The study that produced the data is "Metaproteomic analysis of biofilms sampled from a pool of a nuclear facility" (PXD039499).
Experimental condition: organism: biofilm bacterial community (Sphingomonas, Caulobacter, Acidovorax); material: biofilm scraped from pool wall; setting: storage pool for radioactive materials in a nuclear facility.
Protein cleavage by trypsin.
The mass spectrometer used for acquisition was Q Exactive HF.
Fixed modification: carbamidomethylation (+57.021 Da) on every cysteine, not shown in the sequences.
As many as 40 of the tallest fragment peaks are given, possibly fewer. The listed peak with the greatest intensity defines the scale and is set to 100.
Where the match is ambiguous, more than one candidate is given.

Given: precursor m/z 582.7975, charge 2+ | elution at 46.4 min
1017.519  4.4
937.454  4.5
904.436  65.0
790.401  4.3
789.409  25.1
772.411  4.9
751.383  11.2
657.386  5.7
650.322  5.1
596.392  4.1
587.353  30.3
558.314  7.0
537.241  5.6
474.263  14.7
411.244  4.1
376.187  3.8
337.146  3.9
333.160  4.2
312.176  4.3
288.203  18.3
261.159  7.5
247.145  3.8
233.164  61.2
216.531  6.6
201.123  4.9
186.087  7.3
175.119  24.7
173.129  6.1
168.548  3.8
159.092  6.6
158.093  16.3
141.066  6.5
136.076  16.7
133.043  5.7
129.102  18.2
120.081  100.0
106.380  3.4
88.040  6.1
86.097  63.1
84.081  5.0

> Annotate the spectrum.
175.119  y1 +R
288.203  y2 +I
474.263  y4 +GE
587.353  y5 +I
789.409  y7 +SD
904.436  y8 +D
1017.519  y9 +L
261.159  b2 +FL
376.187  b3 +D
158.093  y1-17
233.164  a2
86.097  imm(L/I)
88.040  imm(D)
120.081  imm(F)

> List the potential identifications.
1) FLDSDIGEIR (high, 99%)
Likely co-fragmented peptide: NACGSGYDFDVFVHR (3+), giving b2 186.087, y2 312.176, y3 411.244, y4 558.314, y5 657.386, y6 772.411